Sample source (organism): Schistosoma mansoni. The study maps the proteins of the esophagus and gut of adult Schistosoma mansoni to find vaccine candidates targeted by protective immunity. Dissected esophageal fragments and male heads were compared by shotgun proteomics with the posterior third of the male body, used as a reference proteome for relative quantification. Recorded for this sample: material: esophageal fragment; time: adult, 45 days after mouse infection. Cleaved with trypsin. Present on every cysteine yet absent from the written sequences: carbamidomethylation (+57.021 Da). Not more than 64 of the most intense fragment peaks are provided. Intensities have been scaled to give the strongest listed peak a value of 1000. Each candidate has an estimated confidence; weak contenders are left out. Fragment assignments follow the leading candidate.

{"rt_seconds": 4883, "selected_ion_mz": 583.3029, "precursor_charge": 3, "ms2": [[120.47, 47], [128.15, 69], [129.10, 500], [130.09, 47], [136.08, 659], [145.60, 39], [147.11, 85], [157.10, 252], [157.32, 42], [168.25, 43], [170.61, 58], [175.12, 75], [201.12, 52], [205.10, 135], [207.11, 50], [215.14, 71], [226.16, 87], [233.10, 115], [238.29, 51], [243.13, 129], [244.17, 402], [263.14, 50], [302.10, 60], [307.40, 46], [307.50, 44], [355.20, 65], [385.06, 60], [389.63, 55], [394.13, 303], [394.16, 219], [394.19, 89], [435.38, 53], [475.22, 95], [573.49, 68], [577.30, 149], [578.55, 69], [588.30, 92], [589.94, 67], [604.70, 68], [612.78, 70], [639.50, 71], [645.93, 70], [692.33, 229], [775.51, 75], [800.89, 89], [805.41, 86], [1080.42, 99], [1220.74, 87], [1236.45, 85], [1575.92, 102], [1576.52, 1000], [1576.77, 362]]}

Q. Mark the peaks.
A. 129.10 is y1-H2O; 130.09 is y1-NH3; 147.11 is y1; 205.10 is a2; 226.16 is y2-H2O; 233.10 is b2; 244.17 is y2; 355.20 is y3-H2O; 475.22 is b4; 577.30 is y5; 588.30 is b5; 692.33 is y6; 805.41 is y7

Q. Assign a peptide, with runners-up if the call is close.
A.
  TMLELLNQLDGFEPK [confident]

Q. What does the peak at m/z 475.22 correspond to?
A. m/z 475.22 represents b4, namely the first 4 residues (TMLE), charge 1+.

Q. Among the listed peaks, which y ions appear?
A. y1, y2, y5, y6 and y7.

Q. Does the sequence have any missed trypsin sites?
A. No site was missed.